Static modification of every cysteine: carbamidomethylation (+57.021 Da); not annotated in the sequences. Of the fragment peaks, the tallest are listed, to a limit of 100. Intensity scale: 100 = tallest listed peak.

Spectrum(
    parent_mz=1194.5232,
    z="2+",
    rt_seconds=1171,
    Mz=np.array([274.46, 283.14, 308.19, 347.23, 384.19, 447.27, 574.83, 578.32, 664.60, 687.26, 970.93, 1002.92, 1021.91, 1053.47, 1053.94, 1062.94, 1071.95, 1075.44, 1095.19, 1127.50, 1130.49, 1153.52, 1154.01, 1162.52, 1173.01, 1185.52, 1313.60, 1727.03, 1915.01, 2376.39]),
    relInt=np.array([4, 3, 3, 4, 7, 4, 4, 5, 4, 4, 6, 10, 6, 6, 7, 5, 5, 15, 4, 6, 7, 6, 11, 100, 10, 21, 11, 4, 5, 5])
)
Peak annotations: y3 347.23, y6 578.32, y13 1313.60, y21++ 1002.92, y22++ 1053.47, b3 283.14, b4 384.19, b12 1075.44, y21-CH4SO++ 970.93, parent-CH4SO++ 1162.52, parent-H2O++ 1185.52
Proposed peptides:
* APNTPASGANGDGSM(+15.99)SQTQSGSTVK with a sodium ion in place of a proton (+21.982 Da) (unlocalised) [40%]

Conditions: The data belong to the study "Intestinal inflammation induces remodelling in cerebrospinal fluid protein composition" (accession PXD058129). Species sampled: Mus musculus. Conditions of this sample: material: cerebrospinal fluid; extract: ENRICH-iST bead enrichment. enzyme=trypsin. The mass spectrometer used for acquisition was Q Exactive.